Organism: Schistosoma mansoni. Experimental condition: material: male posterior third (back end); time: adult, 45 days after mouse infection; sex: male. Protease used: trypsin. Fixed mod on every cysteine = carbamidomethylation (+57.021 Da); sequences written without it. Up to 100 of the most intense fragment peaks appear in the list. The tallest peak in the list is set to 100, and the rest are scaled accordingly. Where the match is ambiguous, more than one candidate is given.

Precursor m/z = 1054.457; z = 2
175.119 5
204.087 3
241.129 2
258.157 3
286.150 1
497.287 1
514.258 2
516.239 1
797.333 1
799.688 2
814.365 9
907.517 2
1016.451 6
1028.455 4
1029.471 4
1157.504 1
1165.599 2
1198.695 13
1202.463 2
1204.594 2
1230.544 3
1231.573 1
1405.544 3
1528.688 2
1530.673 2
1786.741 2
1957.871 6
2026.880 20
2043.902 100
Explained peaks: 175.12 [y1]; 258.16 [a2]; 286.15 [b2]; 514.26 [b4]; 516.24 [y4-CH4SO]; 797.33 [b7-NH3]; 814.37 [b7]; 1016.45 [y8-CH4SO]; 1028.46 [b9]; 1157.50 [b10]; 1230.54 [y10-CH4SO]; 1528.69 [b13]; 1786.74 [b15]
Proposed sequence: REVEANDVDEIEEEEM[Oxidation]R
Probability: 90%
Elemental formula: C83H134N24O38S | Matched intensity: 19% | Cleavages seen: 8 of 16 | Organism: Schistosoma mansoni | Precursor neutral mass: 2106.899 Da